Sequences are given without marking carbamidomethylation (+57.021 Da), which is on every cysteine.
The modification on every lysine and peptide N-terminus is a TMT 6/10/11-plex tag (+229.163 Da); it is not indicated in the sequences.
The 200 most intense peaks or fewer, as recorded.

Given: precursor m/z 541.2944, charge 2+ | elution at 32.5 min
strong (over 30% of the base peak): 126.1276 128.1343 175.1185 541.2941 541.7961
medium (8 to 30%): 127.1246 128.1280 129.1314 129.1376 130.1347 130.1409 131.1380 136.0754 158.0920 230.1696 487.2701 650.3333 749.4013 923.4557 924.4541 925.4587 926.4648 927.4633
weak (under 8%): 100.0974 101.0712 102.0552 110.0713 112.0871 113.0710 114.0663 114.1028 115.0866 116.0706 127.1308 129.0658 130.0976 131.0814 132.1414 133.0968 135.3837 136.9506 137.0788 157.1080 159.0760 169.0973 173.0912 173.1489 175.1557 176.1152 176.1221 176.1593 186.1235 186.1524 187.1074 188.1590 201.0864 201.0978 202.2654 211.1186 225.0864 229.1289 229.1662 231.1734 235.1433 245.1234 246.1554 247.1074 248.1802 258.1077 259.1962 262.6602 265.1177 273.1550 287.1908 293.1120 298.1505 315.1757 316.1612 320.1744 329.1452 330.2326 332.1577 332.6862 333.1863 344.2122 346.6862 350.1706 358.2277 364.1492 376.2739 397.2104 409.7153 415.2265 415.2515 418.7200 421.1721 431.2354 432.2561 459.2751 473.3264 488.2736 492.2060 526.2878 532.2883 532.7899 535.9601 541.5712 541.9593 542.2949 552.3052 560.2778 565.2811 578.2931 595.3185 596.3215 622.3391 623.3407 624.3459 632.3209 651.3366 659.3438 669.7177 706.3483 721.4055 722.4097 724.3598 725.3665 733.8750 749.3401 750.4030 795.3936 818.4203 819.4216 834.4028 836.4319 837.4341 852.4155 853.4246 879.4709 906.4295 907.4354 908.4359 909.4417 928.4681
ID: GAEYVSAR [99%]
Modified residues: only the fixed ones
Backbone bonds with an ion: 7 of 7
Taxon: Mus musculus
Precursor neutral mass: 1080.574 Da
Order not shown by the fragments: none
What each peak is:
| m/z | ion |
|---|---|
| 102.0552 | Imm-E |
| 112.0871 | Imm-R-NH3 |
| 126.1276 | tag reporter |
| 127.1246 | tag reporter |
| 127.1308 | tag reporter |
| 128.1280 | tag reporter |
| 128.1343 | tag reporter |
| 129.1314 | tag reporter |
| 129.1376 | tag reporter |
| 130.1347 | tag reporter |
| 130.1409 | tag reporter |
| 131.0814 | internal SA-CO |
| 131.1380 | tag reporter |
| 132.1414 | tag reporter isotope |
| 136.0754 | Imm-Y |
| 137.0788 | Imm-Y isotope |
| 157.1080 | y1-H2O |
| 158.0920 | y1-NH3 |
| 159.0760 | internal SA |
| 169.0973 | internal VS-H2O |
| 173.0912 | internal AE-CO |
| 175.1185 | y1 |
| 176.1221 | y1 isotope |
| 187.1074 | internal VS |
| 201.0864 | internal AE |
| 229.1289 | y2-NH3 |
| 230.1696 | whole tag |
| 231.1734 | whole tag isotope |
| 246.1554 | y2 |
| 259.1962 | a1 |
| 265.1177 | internal EY-CO |
| 287.1908 | b1 |
| 293.1120 | internal EY |
| 315.1757 | y3-H2O |
| 316.1612 | y3-NH3 |
| 330.2326 | a2 |
| 332.1577 | internal YVS-H2O |
| 333.1863 | y3 |
| 350.1706 | internal YVS |
| 358.2277 | b2 |
| 364.1492 | internal AEY |
| 415.2265 | y4-NH3 |
| 432.2561 | y4 |
| 459.2751 | a3 |
| 487.2701 | b3 |
| 488.2736 | b3 isotope |
| 532.2883 | precursor-H2O++ |
| 532.7899 | precursor-H2O++ isotope |
| 541.2941 | precursor++ |
| 541.7961 | precursor++ isotope |
| 542.2949 | precursor++ 2nd isotope |
| 578.2931 | y5-NH3 |
| 595.3185 | y5 |
| 596.3215 | y5 isotope |
| 622.3391 | a4 |
| 623.3407 | a4 isotope |
| 624.3459 | a4 2nd isotope |
| 632.3209 | b4-H2O |
| 650.3333 | b4 |
| 651.3366 | b4 isotope |
| 706.3483 | y6-H2O |
| 721.4055 | a5 |
| 722.4097 | a5 isotope |
| 724.3598 | y6 |
| 725.3665 | y6 isotope |
| 749.4013 | b5 |
| 750.4030 | b5 isotope |
| 795.3936 | y7 |
| 818.4203 | b6-H2O |
| 819.4216 | b6-H2O isotope |
| 836.4319 | b6 |
| 837.4341 | b6 isotope |

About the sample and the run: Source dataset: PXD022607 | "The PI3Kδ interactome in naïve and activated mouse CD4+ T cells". Origin (species): Mus musculus. Experimental condition: material: CD4+ T cell blasts; extract: streptavidin affinity purification; mixed: p110δ-AviTag vs control pull-down, unstimulated vs TCR-stimulated. Digested with trypsin. Spectra were acquired by HCD fragmentation; the instrument was Q Exactive Plus.